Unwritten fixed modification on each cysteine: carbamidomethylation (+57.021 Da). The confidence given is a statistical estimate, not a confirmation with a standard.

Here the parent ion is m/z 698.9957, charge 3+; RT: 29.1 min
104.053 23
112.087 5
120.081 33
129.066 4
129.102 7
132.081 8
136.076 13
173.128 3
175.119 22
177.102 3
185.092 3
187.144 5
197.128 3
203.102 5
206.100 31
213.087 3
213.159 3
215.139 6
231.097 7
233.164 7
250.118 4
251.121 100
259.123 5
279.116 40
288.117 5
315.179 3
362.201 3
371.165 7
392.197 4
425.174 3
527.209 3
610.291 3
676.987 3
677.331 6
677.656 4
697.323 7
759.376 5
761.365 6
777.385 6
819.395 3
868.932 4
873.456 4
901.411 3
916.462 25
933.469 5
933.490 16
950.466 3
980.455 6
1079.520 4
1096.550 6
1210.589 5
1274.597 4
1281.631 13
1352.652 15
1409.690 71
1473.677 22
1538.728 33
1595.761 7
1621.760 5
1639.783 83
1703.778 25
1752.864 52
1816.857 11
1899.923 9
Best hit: MFITEGAANYPSM(ox)TAYRR, fairly high
Modified residues: oxidation on M13 | Elemental formula: C91H139N25O28S2 | Theoretical neutral mass: 2093.9663 Da | Error: -0.5 ppm | Explained intensity: 72% | Backbone bonds with an ion: 5 of 17 | From protein: Ketol-acid reductoisomerase (NADP(+)) (ilvC, Q9HVA2) | Residues: 289-306 | Order taken from the database: M1-F2, T4-E5, G6-A8, N9-R17
Annotated peaks:
175.12 y1
1274.60 y10
1473.68 y13
1703.78 y15
1816.86 y16
279.12 b2
392.20 b3
933.49 y8-CH4SO
980.46 y8-NH3
1096.55 y9-CH4SO
1210.59 y10-CH4SO
1281.63 y11-CH4SO
1409.69 y13-CH4SO
1538.73 y14-CH4SO
1639.78 y15-CH4SO
1752.86 y16-CH4SO
1899.92 y17-CH4SO
251.12 a2
288.12 int. TEG
104.05 imm M
112.09 imm R-NH3
120.08 imm F
136.08 imm Y

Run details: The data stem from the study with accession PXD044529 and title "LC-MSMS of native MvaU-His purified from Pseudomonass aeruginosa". The sample was taken from Pseudomonas aeruginosa PAO1. Phosphorylation sites of chromosomally His-tagged MvaU were determined in Pseudomonas aeruginosa MPAO1 overexpressing components of the KKP prophage module. The question is how the kinases PfkA and PfkB and the phosphatase PfpC change MvaU phosphorylation. Proteins were subjected to digestion with trypsin. Which instrument? Q Exactive.